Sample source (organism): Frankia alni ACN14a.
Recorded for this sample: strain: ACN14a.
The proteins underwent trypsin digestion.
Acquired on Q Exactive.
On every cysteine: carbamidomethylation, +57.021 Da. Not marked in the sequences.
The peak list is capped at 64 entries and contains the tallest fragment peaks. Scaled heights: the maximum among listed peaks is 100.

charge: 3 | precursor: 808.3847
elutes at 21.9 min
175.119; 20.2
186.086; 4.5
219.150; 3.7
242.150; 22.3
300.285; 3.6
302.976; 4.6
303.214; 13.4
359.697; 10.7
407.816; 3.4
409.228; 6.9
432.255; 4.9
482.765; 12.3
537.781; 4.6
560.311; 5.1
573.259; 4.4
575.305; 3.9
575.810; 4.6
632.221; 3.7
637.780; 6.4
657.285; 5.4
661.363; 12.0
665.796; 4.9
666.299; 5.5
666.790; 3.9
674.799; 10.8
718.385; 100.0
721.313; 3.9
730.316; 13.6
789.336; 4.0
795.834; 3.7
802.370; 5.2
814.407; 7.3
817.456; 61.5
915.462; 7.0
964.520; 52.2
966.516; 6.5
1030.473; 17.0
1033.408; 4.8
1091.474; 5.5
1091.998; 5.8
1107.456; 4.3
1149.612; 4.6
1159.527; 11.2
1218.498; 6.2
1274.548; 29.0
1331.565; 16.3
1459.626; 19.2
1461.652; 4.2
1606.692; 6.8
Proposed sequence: IQTDRAETDEDGQFVGTQEKR - 99%
Molecular formula: C99H159N31O40; Calculated mass: 2422.1361 Da; Error: -1.6 ppm; Bonds covered: 15 of 20; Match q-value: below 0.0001; Protein match: Molecular chaperone DnaJ (FRAAL3818, Q0RJ52); Location: 70-90; Precursor neutral mass: 2422.132 Da
Labelled peaks: [(175.119, "y1"), (186.086, "int GQ"), (242.150, "b2"), (303.214, "y2"), (359.697, "y6(2+)"), (409.228, "y7(2+)"), (432.255, "y3"), (482.765, "y8(2+)"), (537.781, "y9-H2O(2+)"), (560.311, "y4"), (575.305, "y10(2+)"), (575.810, "y10(2+) M+1"), (637.780, "b11(2+)"), (657.285, "b12-H2O(2+)"), (661.363, "y5"), (666.299, "b12(2+)"), (718.385, "y6"), (721.313, "b13-H2O(2+)"), (730.316, "b13(2+)"), (802.370, "p-H2O(3+)"), (814.407, "b7"), (817.456, "y7"), (915.462, "b8"), (964.520, "y8"), (1030.473, "b9"), (1149.612, "y10"), (1159.527, "b10"), (1274.548, "b11"), (1331.565, "b12"), (1459.626, "b13"), (1606.692, "b14")]